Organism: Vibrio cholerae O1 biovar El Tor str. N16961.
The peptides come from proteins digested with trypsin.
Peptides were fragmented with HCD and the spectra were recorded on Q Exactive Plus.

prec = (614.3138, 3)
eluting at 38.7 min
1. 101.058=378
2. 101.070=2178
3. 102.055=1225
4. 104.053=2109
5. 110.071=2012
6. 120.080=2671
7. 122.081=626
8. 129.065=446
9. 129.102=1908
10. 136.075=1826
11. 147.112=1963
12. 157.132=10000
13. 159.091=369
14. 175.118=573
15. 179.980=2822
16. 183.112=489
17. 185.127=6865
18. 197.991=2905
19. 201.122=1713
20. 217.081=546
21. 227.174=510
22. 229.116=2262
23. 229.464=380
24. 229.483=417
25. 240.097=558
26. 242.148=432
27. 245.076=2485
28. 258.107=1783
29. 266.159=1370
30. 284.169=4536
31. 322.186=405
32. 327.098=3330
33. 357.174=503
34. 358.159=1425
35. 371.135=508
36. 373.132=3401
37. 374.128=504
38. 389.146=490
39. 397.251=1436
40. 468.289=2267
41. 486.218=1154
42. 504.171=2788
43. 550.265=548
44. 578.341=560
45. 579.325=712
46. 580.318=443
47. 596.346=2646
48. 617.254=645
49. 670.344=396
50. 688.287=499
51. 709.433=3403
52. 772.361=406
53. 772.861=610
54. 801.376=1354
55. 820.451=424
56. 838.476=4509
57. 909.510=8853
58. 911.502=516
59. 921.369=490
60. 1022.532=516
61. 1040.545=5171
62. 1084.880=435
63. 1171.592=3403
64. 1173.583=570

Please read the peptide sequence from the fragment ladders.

The neutral mass calculated from the precursor m/z 614.3138 and charge 3+ is 1839.920 Da.

y ladder (C-terminus first), start = water + proton (19.018):
y1 147.112: +128.094 = K
y2 284.169: +137.057 = H
y3 397.251: +113.082 = L/I
y4 468.289: +71.038 = A
y5 596.346: +128.057 = Q
y6 709.433: +113.087 = L/I
y7 838.476: +129.043 = E
y8 909.510: +71.034 = A
y9 1040.545: +131.035 = M
y10 1171.592: +131.047 = M
Step from the last y ion to MH+: 669.33 = a gap of unknown composition

Reading the b ions from the N-terminus, with a proton (1.007) as the start:
b2 185.127: +184.120 = perhaps A + L/I (order unknown)
b(n) 670.344: +485.217 = a gap of unknown composition
b(n) 801.376: +131.032 = M

Sequence with mass gaps: <184.120><485.217>MMAELQALHK. I and L are not distinguished.

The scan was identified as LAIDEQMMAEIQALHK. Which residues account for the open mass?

184.120 Da is LA, whose residues add up to 184.121.
485.217 Da is IDEQ, whose residues add up to 485.212.
The peptide's calculated mass is 1839.922 Da.

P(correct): 0.99
Fragment matches:
157.132: a2+
909.510: y8+
185.127: b2+
1040.545: y9+
284.169: y2+
838.476: y7+
709.433: y6+
1171.592: y10+
373.132: DEQ internal
504.171: DEQM internal
596.346: y5+
245.076: DE internal
468.289: y4+
229.116: ID internal
101.070: Imm-Q
104.053: Imm-M
110.071: Imm-H
147.112: y1+
129.102: y1-H2O+
258.107: EQ internal
201.122: ID-CO internal
397.251: y3+
358.159: IDE internal
266.159: y2-H2O+
801.376: b7+
102.055: Imm-E
486.218: IDEQ internal
579.325: y5-NH3+
772.861: y13++ isotope
240.097: EQ-H2O internal
217.081: DE-CO internal
1022.532: y9-H2O+
371.135: EQM-H2O internal
389.146: EQM internal
242.148: IQ internal
820.451: y7-H2O+
772.361: y13++
322.186: ALH internal
670.344: b6+